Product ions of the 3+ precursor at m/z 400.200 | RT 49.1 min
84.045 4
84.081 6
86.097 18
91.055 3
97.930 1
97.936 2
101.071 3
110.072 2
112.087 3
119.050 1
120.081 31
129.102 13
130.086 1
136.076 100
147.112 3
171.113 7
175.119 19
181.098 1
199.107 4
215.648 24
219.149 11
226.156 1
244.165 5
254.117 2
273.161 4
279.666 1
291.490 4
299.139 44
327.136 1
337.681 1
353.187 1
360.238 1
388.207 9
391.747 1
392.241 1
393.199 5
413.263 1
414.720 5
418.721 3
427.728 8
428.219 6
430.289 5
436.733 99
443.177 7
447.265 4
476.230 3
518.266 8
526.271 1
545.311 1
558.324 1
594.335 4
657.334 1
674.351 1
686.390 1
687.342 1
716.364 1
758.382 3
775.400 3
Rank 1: YYPTEDVRR
Chance of being right: 99%
Calculated mass: 1197.5778 Da
Share of listed intensity explained: 72%
Cleavages seen: 7 of 8
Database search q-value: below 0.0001
Taxon: Nematostella vectensis
Measured neutral mass: 1197.578 Da
Residues the ladder does not order: V7-R8
Annotated peaks: 84.045 (Imm-E-H2O), 112.087 (Imm-R-NH3), 136.076 (Imm-Y), 171.113 (internal PT-CO), 175.119 (y1), 181.098 (internal PT-H2O), 199.107 (internal PT), 215.648 (y3 2+), 273.161 (y4 2+), 291.490 (y7 3+), 299.139 (a2), 327.136 (b2), 337.681 (y5 2+), 388.207 (y6 2+), 413.263 (y3-NH3), 427.728 (y7-H2O 2+), 428.219 (y7-NH3 2+), 430.289 (y3), 436.733 (y7 2+), 443.177 (internal PTED), 518.266 (y8 2+), 545.311 (y4), 657.334 (y5-NH3), 674.351 (y5), 758.382 (y6-NH3), 775.400 (y6)

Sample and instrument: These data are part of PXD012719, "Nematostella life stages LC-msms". The origin of the sample is Nematostella vectensis. The protein sample was treated with trypsin for digestion. Instrument: Q Exactive (fragmentation by HCD).